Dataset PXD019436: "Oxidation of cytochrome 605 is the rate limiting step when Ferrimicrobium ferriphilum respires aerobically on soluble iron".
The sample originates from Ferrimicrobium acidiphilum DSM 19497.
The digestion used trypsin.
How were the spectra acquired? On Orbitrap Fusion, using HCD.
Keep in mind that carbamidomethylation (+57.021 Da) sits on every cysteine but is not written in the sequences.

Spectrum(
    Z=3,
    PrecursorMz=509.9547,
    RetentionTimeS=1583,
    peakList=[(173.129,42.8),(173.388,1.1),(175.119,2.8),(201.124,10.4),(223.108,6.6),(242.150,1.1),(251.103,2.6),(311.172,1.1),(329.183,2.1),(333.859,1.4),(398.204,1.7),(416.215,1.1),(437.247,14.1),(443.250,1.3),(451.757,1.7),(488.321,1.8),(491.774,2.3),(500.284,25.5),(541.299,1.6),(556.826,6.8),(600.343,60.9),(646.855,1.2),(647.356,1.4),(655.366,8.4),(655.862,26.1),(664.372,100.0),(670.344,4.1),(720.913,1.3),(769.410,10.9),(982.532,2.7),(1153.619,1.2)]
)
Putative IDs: {"SLQSIPRQ[Deamidated]ETVLR": 0.95}
Calculated mass: 1526.8417 Da
From protein: D-alanyl-D-alanine carboxypeptidase (FEAC_08450, A0A0D8FWD0)
Protein's organism: Ferrimicrobium acidiphilum
Residues whose order the peaks leave open: R7-E9, T10-L12
Matched peaks: 175.119 -> y1 | 488.321 -> y4 | 451.757 -> y7++ | 500.284 -> y8++ | 556.826 -> y9++ | 600.343 -> y10++ | 664.372 -> y11++ | 443.250 -> y11+++ | 720.913 -> y12++ | 201.124 -> b2 | 329.183 -> b3 | 416.215 -> b4 | 982.532 -> y8-NH3 | 491.774 -> y8-NH3++ | 655.366 -> y11-H2O++ | 655.862 -> y11-NH3++ | 311.172 -> b3-H2O | 398.204 -> b4-H2O | 173.129 -> a2 | 242.150 -> int. LQ